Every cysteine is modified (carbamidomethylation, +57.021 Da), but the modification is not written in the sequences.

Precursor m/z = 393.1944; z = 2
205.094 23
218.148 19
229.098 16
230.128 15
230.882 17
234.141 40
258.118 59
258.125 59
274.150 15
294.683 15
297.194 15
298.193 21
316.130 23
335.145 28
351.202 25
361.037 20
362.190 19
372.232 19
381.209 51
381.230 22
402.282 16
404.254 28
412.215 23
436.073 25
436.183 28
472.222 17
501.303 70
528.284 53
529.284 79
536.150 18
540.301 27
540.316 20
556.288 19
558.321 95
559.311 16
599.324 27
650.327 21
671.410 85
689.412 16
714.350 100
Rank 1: ADAFFSK
Probability correct: 0.99
Alternative assignments: none close
Calculated mass: 784.3756 Da | Precursor mass error: -1.7 ppm | Backbone bonds with an ion: 5 of 6 | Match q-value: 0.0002 | From protein: V-type proton ATPase subunit a (vph1, O13742) | Neutral mass: 784.374 Da | Stretches of unproven order: S6-K7
Peak identities: 234.141 -> y2 | 381.209 -> y3 | 528.284 -> y4 | 599.324 -> y5 | 714.350 -> y6

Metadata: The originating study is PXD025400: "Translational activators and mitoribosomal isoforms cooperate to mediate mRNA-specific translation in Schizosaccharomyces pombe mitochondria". The sample comes from Schizosaccharomyces pombe 927. Sample conditions: material: mitochondria; extract: anti-cMyc immunoprecipitate. Peptides were generated by digestion with trypsin. Measured on timsTOF Pro.